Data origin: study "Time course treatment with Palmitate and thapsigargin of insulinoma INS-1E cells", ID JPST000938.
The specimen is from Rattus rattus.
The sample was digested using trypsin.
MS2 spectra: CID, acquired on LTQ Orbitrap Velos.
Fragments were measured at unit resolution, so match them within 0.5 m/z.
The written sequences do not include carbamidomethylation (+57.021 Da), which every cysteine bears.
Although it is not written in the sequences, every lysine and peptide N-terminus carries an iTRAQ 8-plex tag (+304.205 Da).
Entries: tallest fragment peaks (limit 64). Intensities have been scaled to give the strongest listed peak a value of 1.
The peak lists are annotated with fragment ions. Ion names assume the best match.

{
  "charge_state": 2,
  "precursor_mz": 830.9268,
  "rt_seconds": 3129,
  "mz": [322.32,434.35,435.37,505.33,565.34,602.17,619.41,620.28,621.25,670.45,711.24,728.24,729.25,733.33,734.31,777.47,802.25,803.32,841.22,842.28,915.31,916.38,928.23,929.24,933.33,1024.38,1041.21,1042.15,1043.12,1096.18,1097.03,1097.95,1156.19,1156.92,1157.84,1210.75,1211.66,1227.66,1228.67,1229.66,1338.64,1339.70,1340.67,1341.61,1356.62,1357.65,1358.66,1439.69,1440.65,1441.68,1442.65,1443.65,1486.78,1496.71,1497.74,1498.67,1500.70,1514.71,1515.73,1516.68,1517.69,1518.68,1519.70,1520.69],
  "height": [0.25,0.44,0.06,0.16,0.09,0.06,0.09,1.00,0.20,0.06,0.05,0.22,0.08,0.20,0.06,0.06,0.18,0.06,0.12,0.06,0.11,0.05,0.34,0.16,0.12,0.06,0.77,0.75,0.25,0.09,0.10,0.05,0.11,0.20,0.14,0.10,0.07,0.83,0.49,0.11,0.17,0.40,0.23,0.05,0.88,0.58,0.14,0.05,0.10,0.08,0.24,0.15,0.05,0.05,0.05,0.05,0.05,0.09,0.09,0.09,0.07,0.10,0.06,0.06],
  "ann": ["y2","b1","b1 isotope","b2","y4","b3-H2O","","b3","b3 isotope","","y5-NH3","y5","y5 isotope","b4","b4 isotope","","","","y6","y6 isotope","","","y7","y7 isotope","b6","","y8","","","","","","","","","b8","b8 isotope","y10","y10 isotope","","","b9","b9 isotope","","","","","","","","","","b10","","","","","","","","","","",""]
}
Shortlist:
  EADLSLYNEFR, 0.99
Theoretical neutral mass: 1659.8411 Da
Precursor error: -1.2 ppm
Matched intensity: 54%
Backbone bonds with an ion: 10 of 10
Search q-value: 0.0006
Source protein: Rab-3A-interacting protein (Rab3ip, Q62739)
Position in protein: 296-306